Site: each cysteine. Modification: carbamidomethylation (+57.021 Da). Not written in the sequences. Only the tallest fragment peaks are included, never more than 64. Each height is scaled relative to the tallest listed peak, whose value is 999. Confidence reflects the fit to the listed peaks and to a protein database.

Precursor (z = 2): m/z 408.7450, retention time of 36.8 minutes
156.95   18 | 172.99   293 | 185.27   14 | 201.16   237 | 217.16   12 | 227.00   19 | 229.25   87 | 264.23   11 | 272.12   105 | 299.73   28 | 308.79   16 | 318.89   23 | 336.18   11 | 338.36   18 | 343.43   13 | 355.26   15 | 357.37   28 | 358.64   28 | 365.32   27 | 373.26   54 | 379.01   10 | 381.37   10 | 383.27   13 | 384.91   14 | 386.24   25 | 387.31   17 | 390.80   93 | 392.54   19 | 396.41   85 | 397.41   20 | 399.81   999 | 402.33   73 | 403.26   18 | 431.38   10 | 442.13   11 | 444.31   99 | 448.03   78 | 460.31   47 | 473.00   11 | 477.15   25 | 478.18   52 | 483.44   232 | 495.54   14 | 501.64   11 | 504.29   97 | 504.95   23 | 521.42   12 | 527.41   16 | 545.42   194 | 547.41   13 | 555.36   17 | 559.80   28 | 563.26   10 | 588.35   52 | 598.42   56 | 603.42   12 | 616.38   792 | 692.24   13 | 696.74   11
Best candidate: SLATSKPL (confidence 0.99)
Formula: C36H65N9O12 | Calculated monoisotopic mass: 815.4753 Da | Cleavages seen: 6 of 7 | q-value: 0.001 | Observed mass: 815.475 Da | Order not fixed by the main ion series: P7-L8
Ions assigned:
156.95   18 <?> | 172.99   293 <?> | 185.27   14 <?> | 201.16   237 <b2> | 217.16   12 <?> | 227.00   19 <?> | 229.25   87 <y2> | 264.23   11 <?> | 272.12   105 <b3> | 299.73   28 <y6-H2O²⁺> | 308.79   16 <?> | 318.89   23 <?> | 336.18   11 <?> | 338.36   18 <?> | 343.43   13 <?> | 355.26   15 <?> | 357.37   28 <y3> | 358.64   28 <?> | 365.32   27 <y7²⁺> | 373.26   54 <b4> | 379.01   10 <?> | 381.37   10 <?> | 383.27   13 <?> | 384.91   14 <?> | 386.24   25 <?> | 387.31   17 <?> | 390.80   93 <?> | 392.54   19 <?> | 396.41   85 <?> | 397.41   20 <?> | 399.81   999 <prec-H2O²⁺> | 402.33   73 <?> | 403.26   18 <?> | 431.38   10 <?> | 442.13   11 <?> | 444.31   99 <y4> | 448.03   78 <?> | 460.31   47 <b5> | 473.00   11 <?> | 477.15   25 <?> | 478.18   52 <?> | 483.44   232 <?> | 495.54   14 <?> | 501.64   11 <?> | 504.29   97 <?> | 504.95   23 <?> | 521.42   12 <?> | 527.41   16 <?> | 545.42   194 <y5> | 547.41   13 <?> | 555.36   17 <?> | 559.80   28 <?> | 563.26   10 <?> | 588.35   52 <b6> | 598.42   56 <y6-H2O> | 603.42   12 <?> | 616.38   792 <y6> | 692.24   13 <?> | 696.74   11 <?>

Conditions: The sample analysed here came from Oncorhynchus mykiss. Sample details: material: egg; extract: 1% SDS lysate, in-gel trypsin digest. Protease for the digest: trypsin. Fragment spectra were generated by CID and measured on LTQ Orbitrap Elite. Fragment m/z values are accurate only to about 0.5.